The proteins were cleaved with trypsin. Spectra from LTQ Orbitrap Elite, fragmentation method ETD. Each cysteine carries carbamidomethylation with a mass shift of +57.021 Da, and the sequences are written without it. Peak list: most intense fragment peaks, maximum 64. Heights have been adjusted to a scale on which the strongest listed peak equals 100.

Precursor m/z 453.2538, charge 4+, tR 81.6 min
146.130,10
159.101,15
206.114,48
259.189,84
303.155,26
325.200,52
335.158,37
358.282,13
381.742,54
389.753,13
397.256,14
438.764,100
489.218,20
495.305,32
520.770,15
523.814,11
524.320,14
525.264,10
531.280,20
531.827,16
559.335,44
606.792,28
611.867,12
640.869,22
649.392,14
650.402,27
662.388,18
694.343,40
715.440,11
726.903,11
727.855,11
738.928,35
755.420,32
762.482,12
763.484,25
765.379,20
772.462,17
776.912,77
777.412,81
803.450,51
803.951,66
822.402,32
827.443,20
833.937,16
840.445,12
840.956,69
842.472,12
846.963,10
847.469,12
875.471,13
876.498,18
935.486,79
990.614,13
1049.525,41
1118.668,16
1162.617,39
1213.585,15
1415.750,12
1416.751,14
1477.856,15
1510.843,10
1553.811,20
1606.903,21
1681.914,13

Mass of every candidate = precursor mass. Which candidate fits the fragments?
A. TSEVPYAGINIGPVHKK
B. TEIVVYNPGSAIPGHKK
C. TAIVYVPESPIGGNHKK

A, peptide TSEVPYAGINIGPVHKK.

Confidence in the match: high, 99%
Peak labels:
- 206.11: c2
- 259.19: z2
- 325.20: z6²⁺
- 335.16: c3
- 381.74: z7²⁺
- 397.26: z3+H
- 438.76: z8²⁺
- 495.31: z9²⁺
- 523.81: z10²⁺
- 524.32: z10²⁺+i
- 531.28: c5
- 559.34: z11²⁺
- 640.87: z12²⁺
- 649.39: z6
- 650.40: z6+H
- 694.34: c6
- 738.93: z14²⁺
- 762.48: z7
- 763.48: z7+H
- 765.38: c7
- 776.91: c15²⁺
- 777.41: c15²⁺+i
- 803.45: z15²⁺
- 803.95: z15²⁺+i
- 822.40: c8
- 840.96: c16²⁺
- 846.96: z16²⁺
- 847.47: z16²⁺+i
- 935.49: c9
- 990.61: z9+H
- 1049.53: c10
- 1118.67: z11+H
- 1162.62: c11
- 1415.75: c14
- 1416.75: c14+i
- 1477.86: z14+H
- 1606.90: z15+H